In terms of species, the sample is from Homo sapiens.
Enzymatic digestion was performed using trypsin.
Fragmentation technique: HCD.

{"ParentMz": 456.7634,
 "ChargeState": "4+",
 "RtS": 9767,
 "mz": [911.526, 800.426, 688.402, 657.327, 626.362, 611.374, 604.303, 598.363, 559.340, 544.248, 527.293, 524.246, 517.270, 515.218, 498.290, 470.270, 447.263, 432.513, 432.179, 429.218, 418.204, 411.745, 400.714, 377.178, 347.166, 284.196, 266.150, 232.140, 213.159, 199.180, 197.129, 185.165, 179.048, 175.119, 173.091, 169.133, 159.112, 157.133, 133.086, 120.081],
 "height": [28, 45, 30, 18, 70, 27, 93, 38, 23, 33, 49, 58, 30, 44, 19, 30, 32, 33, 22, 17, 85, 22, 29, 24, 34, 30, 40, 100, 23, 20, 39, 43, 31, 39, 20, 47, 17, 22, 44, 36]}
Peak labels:
175.12	y1
232.14	y2
347.17	y3
418.20	y4
517.27	y5
604.30	y6
800.43	y8
400.71	y8 2+
470.27	b4
527.29	b5
626.36	b6
911.53	b9
120.08	b2-NH3 2+
411.75	b8-H2O 2+
447.26	b9-H2O 2+
598.36	a6
169.13	int. PV-CO
173.09	int. TA
185.17	int. VL-CO
197.13	int. PV
213.16	int. VL
Candidate: VRVN[Deamidated]GVLTALPVSVADGR (99%)
Mods: deamidation on N4
Mass error: -1.1 ppm
Matched intensity: 63%
Cleavages seen: 11 of 17
Protein's organism: Homo sapiens